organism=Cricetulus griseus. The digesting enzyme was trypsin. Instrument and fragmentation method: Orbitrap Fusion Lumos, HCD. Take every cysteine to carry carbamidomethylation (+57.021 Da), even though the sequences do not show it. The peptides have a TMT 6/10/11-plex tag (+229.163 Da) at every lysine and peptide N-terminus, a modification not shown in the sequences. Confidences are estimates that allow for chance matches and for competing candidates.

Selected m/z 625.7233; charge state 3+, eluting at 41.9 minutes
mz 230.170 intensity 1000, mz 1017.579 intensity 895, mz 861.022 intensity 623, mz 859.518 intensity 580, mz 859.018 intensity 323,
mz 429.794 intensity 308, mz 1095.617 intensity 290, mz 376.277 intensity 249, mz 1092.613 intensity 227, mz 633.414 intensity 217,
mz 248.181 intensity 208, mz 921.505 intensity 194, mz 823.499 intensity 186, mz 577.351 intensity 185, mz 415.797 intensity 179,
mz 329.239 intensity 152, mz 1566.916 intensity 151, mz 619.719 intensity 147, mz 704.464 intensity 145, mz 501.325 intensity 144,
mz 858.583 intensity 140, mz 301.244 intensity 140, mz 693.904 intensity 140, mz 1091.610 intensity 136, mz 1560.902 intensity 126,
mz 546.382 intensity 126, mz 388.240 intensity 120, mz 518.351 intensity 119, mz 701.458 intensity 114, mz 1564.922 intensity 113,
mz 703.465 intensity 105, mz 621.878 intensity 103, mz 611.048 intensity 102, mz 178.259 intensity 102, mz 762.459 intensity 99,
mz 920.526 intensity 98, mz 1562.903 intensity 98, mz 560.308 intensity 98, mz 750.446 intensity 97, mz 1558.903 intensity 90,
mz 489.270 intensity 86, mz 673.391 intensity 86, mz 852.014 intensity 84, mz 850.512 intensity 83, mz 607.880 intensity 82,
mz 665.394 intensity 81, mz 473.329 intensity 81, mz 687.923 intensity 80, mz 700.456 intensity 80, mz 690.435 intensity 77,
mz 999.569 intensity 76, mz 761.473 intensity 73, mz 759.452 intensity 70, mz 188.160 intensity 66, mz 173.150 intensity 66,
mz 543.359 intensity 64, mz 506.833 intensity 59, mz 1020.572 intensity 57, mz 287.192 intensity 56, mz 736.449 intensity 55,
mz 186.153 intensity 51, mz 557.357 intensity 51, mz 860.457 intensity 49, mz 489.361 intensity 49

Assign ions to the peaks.
230.17	tag ion
287.19	b1
376.28	y1
388.24	b2
429.79	b4(2+)
473.33	a3
489.36	y2
501.33	b3
506.83	b6(2+)
546.38	y3
557.36	b7(2+)
619.72	p-H2O(3+)
621.88	b8(2+)
633.41	y4
665.39	b9(2+)
687.92	y9(2+)
693.90	b10(2+)
750.45	b11(2+)
762.46	y5
858.58	b4
920.53	y7
999.57	y8-H2O
1017.58	y8

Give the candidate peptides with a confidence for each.
GTLKPGTESGLK
Chance of being right: 99%
Not ruled out: nothing close
Probably co-isolated: VCALGGSK/2 at m/z 625.37, with b2 489.27, b3 560.31, y4 577.35, b4 673.39, y5 690.44, y6 761.47, y7 921.51